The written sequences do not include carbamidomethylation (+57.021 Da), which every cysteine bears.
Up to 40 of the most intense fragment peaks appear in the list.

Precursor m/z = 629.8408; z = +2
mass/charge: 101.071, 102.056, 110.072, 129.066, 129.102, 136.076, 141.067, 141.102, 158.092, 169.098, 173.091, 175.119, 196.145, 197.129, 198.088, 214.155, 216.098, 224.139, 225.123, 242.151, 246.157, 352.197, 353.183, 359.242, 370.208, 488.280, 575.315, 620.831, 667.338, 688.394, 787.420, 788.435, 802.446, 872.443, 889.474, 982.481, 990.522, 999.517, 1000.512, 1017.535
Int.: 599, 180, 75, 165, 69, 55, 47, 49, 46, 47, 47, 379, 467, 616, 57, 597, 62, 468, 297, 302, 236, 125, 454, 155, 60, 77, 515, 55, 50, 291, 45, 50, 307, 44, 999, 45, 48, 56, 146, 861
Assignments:
175.119 → y1+
246.157 → y2+
359.242 → y3+
488.280 → y4+
575.315 → y5+
688.394 → y6+
802.446 → y7+
889.474 → y8+
1017.535 → y9+
242.151 → b2+
370.208 → b3+
158.092 → y1-NH3+
872.443 → y8-NH3+
999.517 → y9-H2O+
1000.512 → y9-NH3+
224.139 → b2-H2O+
225.123 → b2-NH3+
352.197 → b3-H2O+
353.183 → b3-NH3+
667.338 → b6-NH3+
101.071 → a1+
214.155 → a2+
620.831 → p-H2O++
198.088 → QS-H2O internal
216.098 → QS internal
102.056 → immonium E
Call: QLQSNLSELAR (confidence 99%)
Chemical formula: C52H91N17O19; Error: -0.5 ppm; Share of listed intensity explained: 80%; Bond coverage: 9 of 10; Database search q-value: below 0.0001; Residues whose order the peaks leave open: Q1-L2

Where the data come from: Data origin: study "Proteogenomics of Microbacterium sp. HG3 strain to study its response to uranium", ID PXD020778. Sample organism: Microbacterium sp. Conditions of this sample: strain: HG3. Digested with trypsin. Instrument of acquisition: Q Exactive HF.